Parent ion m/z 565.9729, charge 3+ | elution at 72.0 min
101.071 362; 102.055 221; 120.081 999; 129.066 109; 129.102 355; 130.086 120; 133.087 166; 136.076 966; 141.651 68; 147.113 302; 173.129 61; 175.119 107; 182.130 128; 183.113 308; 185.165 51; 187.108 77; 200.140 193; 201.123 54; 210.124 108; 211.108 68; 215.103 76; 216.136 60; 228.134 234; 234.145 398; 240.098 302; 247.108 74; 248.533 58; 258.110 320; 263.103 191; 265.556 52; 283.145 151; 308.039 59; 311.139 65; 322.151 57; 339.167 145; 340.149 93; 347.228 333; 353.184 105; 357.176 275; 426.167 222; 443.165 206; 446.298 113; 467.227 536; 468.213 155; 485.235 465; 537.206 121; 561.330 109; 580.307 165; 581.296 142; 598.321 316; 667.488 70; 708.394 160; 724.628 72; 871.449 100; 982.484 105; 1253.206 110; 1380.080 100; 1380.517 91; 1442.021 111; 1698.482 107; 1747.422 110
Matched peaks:
mz,ion
147.11,y1 +K
234.15,y2 +S
347.23,y3 +L
446.30,y4 +V
561.33,y5 +D
708.39,y6 +F
871.45,y7 +Y
228.13,b2 +QV
357.18,b3 +E
485.24,b4 +Q
598.32,b5 +I
129.10,y1-H2O
130.09,y1-NH3
216.14,y2-H2O
982.48,y8-NH3
210.12,b2-H2O
211.11,b2-NH3
339.17,b3-H2O
340.15,b3-NH3
467.23,b4-H2O
468.21,b4-NH3
580.31,b5-H2O
581.30,b5-NH3
101.07,a1
200.14,a2
173.13,internal LS-CO
183.11,internal LS-H2O
187.11,internal DV-CO
201.12,internal LS
215.10,internal DV
240.10,internal EQ-H2O
258.11,internal EQ
263.10,internal FD
283.15,internal YF-CO
311.14,internal YF
426.17,internal YFD
102.06,Imm-E
120.08,Imm-F
136.08,Imm-Y
Interpretation: QVEQIVQYFDVLSK (confidence 0.99)
Modified residues: none | Molecular formula: C78H122N18O24 | Calculated mass: 1694.8879 Da | Precursor mass error: +5.3 ppm | Explained intensity: 82% | Cleavages seen: 11 of 13 | Neutral mass: 1694.897 Da

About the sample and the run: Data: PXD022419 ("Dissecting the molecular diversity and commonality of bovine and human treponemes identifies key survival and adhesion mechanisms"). Sample conditions: material: cell pellet. The enzyme used for digestion was trypsin. Measurements were performed with Q Exactive as the instrument.